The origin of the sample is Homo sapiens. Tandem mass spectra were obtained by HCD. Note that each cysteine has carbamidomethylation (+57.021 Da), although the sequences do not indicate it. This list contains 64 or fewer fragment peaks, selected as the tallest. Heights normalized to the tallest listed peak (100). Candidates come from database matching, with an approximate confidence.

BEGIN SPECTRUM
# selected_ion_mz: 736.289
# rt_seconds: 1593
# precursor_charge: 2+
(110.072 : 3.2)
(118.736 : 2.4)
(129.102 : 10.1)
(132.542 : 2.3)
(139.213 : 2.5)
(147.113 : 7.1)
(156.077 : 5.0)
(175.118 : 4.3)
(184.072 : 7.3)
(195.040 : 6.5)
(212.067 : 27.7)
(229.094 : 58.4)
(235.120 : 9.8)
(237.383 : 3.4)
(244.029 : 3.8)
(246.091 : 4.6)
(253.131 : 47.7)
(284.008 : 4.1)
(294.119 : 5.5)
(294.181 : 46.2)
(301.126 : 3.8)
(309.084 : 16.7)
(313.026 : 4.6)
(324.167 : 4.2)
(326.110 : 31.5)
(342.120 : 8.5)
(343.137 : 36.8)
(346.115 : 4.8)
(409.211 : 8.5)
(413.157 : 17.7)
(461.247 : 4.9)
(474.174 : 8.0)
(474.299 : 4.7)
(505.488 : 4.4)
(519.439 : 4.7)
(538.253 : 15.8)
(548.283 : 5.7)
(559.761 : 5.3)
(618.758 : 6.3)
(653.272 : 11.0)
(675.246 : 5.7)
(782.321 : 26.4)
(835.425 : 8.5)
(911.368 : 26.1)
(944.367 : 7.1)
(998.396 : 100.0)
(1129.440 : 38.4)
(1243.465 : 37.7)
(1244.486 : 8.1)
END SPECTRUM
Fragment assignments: [(129.102, "y1-H2O"), (147.113, "y1"), (212.067, "b2-NH3"), (229.094, "b2"), (246.091, "internal-NM"), (294.181, "y2"), (326.110, "b3-NH3"), (343.137, "b3"), (409.211, "y3"), (474.174, "b4"), (538.253, "y4"), (653.272, "y5"), (782.321, "y6"), (911.368, "y7"), (998.396, "y8"), (1129.440, "y9"), (1243.465, "y10")]
Potential peptides:
#1 NNNMSEEDEDFK [0.99]
Modifications: none
Bond coverage: 10 of 11
From protein: Ubiquitin carboxyl-terminal hydrolase 11 (USP11, P51784)
Location: 292-303
Species: Homo sapiens
Measured neutral mass: 1470.563 Da
Order not shown by the fragments: none